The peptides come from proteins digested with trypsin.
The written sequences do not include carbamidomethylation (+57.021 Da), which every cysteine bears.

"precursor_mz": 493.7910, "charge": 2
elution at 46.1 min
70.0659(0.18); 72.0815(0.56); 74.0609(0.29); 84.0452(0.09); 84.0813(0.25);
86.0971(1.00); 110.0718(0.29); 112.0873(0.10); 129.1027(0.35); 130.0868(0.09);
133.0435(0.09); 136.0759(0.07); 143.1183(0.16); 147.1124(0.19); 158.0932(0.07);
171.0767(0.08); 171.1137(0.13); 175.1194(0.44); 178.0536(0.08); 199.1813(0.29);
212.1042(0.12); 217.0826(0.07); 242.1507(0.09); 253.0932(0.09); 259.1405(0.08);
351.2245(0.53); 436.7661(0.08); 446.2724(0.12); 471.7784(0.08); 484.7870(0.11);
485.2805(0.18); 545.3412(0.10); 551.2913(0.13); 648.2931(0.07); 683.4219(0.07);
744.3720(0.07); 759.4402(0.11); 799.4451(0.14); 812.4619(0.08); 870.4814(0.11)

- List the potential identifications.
  VADRVGITR, confident, 99%

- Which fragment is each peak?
  72.0815 Imm-V | 74.0609 Imm-T | 86.0971 Imm-L/I | 112.0873 Imm-R-NH3 | 143.1183 a2 | 158.0932 y1-NH3 | 171.1137 b2 | 175.1194 y1 | 259.1405 y2-NH3 | 351.2245 y6++ | 446.2724 y4 | 484.7870 prec-H2O++ | 485.2805 prec-NH3++ | 545.3412 y5 | 799.4451 y7-NH3 | 812.4619 b8 | 870.4814 y8-NH3

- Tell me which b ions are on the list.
  b2 and b8.

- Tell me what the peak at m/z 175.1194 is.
  The peak at m/z 175.1194 comes from y1, that is, the last residue (R), charge 1+.